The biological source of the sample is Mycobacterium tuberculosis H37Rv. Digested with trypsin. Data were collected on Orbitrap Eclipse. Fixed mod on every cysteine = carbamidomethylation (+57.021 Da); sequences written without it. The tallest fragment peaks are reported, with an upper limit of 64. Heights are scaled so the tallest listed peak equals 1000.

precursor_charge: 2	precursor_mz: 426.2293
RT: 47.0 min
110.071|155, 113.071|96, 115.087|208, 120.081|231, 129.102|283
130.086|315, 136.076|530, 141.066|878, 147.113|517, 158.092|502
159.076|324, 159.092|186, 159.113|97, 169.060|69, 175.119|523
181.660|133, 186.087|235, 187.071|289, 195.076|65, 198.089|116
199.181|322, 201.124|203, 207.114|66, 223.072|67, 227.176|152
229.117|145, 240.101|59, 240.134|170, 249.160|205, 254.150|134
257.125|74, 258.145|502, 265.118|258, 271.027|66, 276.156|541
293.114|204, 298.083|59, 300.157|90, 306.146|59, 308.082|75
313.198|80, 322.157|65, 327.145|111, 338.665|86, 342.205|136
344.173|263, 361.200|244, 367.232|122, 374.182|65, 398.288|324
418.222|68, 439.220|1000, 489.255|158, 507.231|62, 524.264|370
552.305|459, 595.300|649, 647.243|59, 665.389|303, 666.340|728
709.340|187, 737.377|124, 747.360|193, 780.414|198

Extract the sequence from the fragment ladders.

Neutral mass 850.444 Da (precursor m/z 426.2293, 2+).

Start at 19.018 (water plus a proton) and follow the y series from the C-terminus:
y1 147.113: +128.095 = K
y2 276.156: +129.043 = E
y3 439.220: +163.064 = Y
y4 552.305: +113.085 = L/I
y5 665.389: +113.084 = L/I
y6 780.414: +115.025 = D
From the final y ion to the full peptide (MH+): 71.04 = A

The b-ion series, read from the N-terminus, with a start of 1.007 (one proton):
b 187.071: +186.064 = possibly W, or A + D, or E + G (order not shown)
b 300.157: +113.086 = L/I

Peptide: ADLIYEK | calculated mass: 850.444 Da. Caveat: nothing in these steps tells L from I.

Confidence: confident
Interpreted peaks: 129.102 y1-H2O, 130.086 y1-NH3, 136.076 imm Y, 147.113 y1, 159.076 a2, 169.060 b2-H2O, 187.071 b2, 258.145 y2-H2O, 276.156 y2, 300.157 b3, 342.205 internal-DLI, 439.220 y3, 552.305 y4, 665.389 y5, 780.414 y6